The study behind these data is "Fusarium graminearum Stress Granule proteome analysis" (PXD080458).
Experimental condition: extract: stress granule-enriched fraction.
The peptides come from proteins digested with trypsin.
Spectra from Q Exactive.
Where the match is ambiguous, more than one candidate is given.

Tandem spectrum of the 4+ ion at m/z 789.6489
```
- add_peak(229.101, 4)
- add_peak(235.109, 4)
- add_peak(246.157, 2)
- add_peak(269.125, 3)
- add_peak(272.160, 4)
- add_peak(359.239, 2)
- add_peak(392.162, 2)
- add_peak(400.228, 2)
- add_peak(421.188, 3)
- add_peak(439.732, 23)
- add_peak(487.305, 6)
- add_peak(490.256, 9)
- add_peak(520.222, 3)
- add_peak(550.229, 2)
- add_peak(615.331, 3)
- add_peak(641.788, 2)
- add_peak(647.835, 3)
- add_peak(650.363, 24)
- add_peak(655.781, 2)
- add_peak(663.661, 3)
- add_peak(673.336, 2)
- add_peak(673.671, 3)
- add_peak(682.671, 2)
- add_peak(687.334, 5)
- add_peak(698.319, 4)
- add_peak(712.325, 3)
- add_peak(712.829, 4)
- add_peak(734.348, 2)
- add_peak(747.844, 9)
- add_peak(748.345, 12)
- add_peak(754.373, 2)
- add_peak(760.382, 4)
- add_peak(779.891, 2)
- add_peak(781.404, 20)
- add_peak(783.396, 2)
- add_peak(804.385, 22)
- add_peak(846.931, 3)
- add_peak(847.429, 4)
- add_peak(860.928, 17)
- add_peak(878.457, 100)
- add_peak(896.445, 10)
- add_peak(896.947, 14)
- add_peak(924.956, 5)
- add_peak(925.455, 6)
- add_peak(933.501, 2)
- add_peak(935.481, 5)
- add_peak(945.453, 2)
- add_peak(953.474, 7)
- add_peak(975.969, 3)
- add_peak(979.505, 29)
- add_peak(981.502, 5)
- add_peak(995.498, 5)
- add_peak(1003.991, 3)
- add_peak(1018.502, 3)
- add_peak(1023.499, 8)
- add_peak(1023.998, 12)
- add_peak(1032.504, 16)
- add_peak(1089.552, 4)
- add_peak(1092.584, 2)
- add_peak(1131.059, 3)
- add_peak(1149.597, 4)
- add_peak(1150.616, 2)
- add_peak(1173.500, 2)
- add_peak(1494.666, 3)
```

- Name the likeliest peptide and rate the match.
  YAWEENKHDHIALIAGGTGITPMYQLAR [0.99]

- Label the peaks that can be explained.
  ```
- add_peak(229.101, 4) [internal PM]
- add_peak(235.109, 4) [b2]
- add_peak(246.157, 2) [y2]
- add_peak(269.125, 3) [?]
- add_peak(272.160, 4) [internal TGI]
- add_peak(359.239, 2) [y3]
- add_peak(392.162, 2) [internal PMY]
- add_peak(400.228, 2) [?]
- add_peak(421.188, 3) [b3]
- add_peak(439.732, 23) [y7^2]
- add_peak(487.305, 6) [?]
- add_peak(490.256, 9) [y8^2]
- add_peak(520.222, 3) [internal PMYQ]
- add_peak(550.229, 2) [b4]
- add_peak(615.331, 3) [?]
- add_peak(641.788, 2) [?]
- add_peak(647.835, 3) [?]
- add_peak(650.363, 24) [y5]
- add_peak(655.781, 2) [b10^2]
- add_peak(663.661, 3) [?]
- add_peak(673.336, 2) [?]
- add_peak(673.671, 3) [?]
- add_peak(682.671, 2) [?]
- add_peak(687.334, 5) [?]
- add_peak(698.319, 4) [?]
- add_peak(712.325, 3) [b11^2]
- add_peak(712.829, 4) [b11^2 iso1]
- add_peak(734.348, 2) [?]
- add_peak(747.844, 9) [b12^2]
- add_peak(748.345, 12) [b12^2 iso1]
- add_peak(754.373, 2) [?]
- add_peak(760.382, 4) [?]
- add_peak(779.891, 2) [?]
- add_peak(781.404, 20) [y6]
- add_peak(783.396, 2) [?]
- add_peak(804.385, 22) [b13^2]
- add_peak(846.931, 3) [?]
- add_peak(847.429, 4) [?]
- add_peak(860.928, 17) [b14^2]
- add_peak(878.457, 100) [y7]
- add_peak(896.445, 10) [b15^2]
- add_peak(896.947, 14) [b15^2 iso1]
- add_peak(924.956, 5) [b16^2]
- add_peak(925.455, 6) [b16^2 iso1]
- add_peak(933.501, 2) [?]
- add_peak(935.481, 5) [?]
- add_peak(945.453, 2) [?]
- add_peak(953.474, 7) [b17^2]
- add_peak(975.969, 3) [?]
- add_peak(979.505, 29) [y8]
- add_peak(981.502, 5) [?]
- add_peak(995.498, 5) [?]
- add_peak(1003.991, 3) [b18^2]
- add_peak(1018.502, 3) [?]
- add_peak(1023.499, 8) [b19-H2O^2]
- add_peak(1023.998, 12) [b19-NH3^2]
- add_peak(1032.504, 16) [b19^2]
- add_peak(1089.552, 4) [?]
- add_peak(1092.584, 2) [y9]
- add_peak(1131.059, 3) [b21-NH3^2]
- add_peak(1149.597, 4) [?]
- add_peak(1150.616, 2) [?]
- add_peak(1173.500, 2) [b9]
- add_peak(1494.666, 3) [b12]
```

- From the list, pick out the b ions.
  b2, b3, b4, b9, b10, b11, b12, b13, b14, b15, b16, b17, b18 and b19.

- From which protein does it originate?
  NADH-cytochrome b5 reductase (FUG_LOCUS257972, A0A2H3FT63, Gibberella zeae), residues 182 to 209.

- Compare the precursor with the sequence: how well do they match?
  Calculated m/z: 789.6487; error: +0.2 ppm.